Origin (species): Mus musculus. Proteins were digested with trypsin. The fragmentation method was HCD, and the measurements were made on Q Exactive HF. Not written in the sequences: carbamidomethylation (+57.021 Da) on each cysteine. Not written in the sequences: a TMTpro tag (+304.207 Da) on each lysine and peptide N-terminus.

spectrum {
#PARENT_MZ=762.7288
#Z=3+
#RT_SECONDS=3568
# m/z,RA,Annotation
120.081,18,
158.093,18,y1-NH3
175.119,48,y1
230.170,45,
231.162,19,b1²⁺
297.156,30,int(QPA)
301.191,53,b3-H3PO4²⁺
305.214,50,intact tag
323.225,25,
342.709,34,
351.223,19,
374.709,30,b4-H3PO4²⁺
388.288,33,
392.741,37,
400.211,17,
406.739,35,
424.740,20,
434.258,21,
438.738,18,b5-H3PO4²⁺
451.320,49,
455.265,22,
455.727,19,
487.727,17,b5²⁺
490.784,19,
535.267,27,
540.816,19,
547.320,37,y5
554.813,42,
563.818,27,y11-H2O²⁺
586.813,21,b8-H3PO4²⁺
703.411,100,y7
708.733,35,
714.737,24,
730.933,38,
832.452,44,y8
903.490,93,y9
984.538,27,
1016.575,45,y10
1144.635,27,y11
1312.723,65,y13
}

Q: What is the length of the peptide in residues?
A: Residue count: 18.

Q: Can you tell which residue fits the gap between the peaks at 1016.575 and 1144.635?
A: The observed gap, 128.060, agrees with the residue mass of glutamine (Q), 128.059.

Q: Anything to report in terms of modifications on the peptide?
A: Yes, list phosphorylation on S3 and oxidation on M4.

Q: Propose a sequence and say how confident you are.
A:
- RAS[Phospho]M[Oxidation]QPAQIAEGVGITTR, 99%

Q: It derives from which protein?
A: Nuclear mitotic apparatus protein 1 (Numa1, E9Q7G0), residues 1949 to 1966.

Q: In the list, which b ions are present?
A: b1 and b5.